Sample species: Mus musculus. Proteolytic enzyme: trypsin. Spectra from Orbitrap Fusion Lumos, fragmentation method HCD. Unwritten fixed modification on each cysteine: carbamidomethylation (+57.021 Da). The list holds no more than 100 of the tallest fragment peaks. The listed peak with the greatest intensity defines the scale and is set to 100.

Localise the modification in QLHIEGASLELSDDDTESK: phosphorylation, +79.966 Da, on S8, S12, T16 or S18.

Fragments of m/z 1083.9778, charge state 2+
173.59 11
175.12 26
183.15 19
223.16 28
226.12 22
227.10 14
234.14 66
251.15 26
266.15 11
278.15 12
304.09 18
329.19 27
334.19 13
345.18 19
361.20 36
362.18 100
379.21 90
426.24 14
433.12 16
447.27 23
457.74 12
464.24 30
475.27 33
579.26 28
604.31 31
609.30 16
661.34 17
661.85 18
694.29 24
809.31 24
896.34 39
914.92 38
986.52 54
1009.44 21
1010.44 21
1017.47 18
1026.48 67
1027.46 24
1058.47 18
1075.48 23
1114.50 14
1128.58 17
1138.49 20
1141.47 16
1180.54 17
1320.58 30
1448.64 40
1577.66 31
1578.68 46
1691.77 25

S8 is the modified position, so the peptide reads QLHIEGAS[+79.9663]LELSDDDTESK. There is a fit between y8+ at 896.34, y9+ at 1009.44 and y10+ at 1138.49 and S8, and none between y8+ at 896.34, y9+ at 1009.44 and y10+ at 1138.49 and S12. The signal assigned to y4+ at 464.24, y5+ at 579.26 and y8+ at 896.34 is compatible with S8 and not with T16. Evidence: y2+ at 234.14, y4+ at 464.24 and y8+ at 896.34. Fits S8. Does not fit S18.

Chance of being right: 0.99
Ion assignments:
362.18,b3-NH3+
379.21,b3+
234.14,y2+
1578.68,y15-H3PO4+ M+1
1448.64,y14-H3PO4+
896.34,y8+
361.20,b3-H2O+
475.27,b4-NH3+
604.31,b5-NH3+
1577.66,y15-H3PO4+
1320.58,y12-H3PO4+
464.24,y4+
579.26,y5+
223.16,internal LH-CO
251.15,internal LH
809.31,y7+
694.29,y6+
1075.48,p-NH3++
1010.44,y9+ M+1
1009.44,y9+
1138.49,y10+
345.18,y3-H2O+
661.34,b6-NH3+
1141.47,b10-NH3+
433.12,internal SDDD